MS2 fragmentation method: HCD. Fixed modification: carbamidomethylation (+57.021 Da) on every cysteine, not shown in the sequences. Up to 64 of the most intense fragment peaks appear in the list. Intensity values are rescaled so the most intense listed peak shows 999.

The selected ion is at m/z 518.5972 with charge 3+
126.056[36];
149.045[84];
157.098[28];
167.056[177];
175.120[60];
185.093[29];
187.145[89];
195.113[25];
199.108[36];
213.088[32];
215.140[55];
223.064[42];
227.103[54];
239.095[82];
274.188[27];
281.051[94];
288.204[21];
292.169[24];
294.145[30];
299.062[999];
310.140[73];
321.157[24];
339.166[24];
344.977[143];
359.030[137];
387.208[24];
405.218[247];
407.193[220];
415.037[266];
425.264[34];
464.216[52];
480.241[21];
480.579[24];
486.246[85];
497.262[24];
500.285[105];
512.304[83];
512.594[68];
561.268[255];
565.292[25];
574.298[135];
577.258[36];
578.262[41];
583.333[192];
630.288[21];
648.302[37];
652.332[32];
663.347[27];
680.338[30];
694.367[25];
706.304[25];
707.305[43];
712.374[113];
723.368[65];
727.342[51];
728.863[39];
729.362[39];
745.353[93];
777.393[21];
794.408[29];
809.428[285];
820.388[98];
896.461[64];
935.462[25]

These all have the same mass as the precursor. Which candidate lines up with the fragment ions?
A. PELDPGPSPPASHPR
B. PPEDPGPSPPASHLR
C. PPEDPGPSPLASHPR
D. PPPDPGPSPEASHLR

PPPDPGPSPEASHLR, choice D. How many b and y ions does each candidate match? 3 for A, 9 for B, 4 for C and 17 for D.

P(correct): 99%
Fragment annotation:
175.12  y1
288.20  y2
425.26  y3
583.33  y5
712.37  y6
809.43  y7
405.22  y7²⁺
896.46  y8
497.26  y9²⁺
574.30  y11²⁺
680.34  y13²⁺
728.86  y14²⁺
486.25  y14³⁺
195.11  b2
292.17  b3
407.19  b4
561.27  b6
745.35  b8
694.37  y6-H2O
565.29  y11-H2O²⁺
727.34  b8-H2O
512.59  parent-H2O³⁺
777.39  parent²⁺
310.14  internal PPD
339.17  internal PGPS
464.22  internal PPDPG
729.36  y14²⁺ iso1